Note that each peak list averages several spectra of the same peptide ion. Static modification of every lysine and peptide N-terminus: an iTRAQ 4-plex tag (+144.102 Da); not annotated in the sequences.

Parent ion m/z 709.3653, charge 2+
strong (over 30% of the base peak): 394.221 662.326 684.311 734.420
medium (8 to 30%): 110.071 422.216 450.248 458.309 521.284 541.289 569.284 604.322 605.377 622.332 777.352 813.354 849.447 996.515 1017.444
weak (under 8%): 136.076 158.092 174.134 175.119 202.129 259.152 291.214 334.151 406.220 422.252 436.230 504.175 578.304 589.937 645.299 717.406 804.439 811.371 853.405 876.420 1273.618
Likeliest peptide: GGYFDEFGIIR (99%)
Mods: only the fixed ones | Explained intensity: 50% | Residues the ladder does not order: none
Annotated peaks: 684.311: b5; 734.420: y6; 394.221: a3; 605.377: y5; 422.216: b3; 849.447: y7; 813.354: b6; 541.289: a4; 569.284: b4; 996.515: y8; 458.309: y4; 1017.444: b8; 202.129: b1; 136.076: Imm-Y; 175.119: y1; 259.152: b2; 174.134: a1; 158.092: y1-NH3

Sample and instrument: In terms of species, the sample is from Plasmodium falciparum. The fragments were produced by HCD.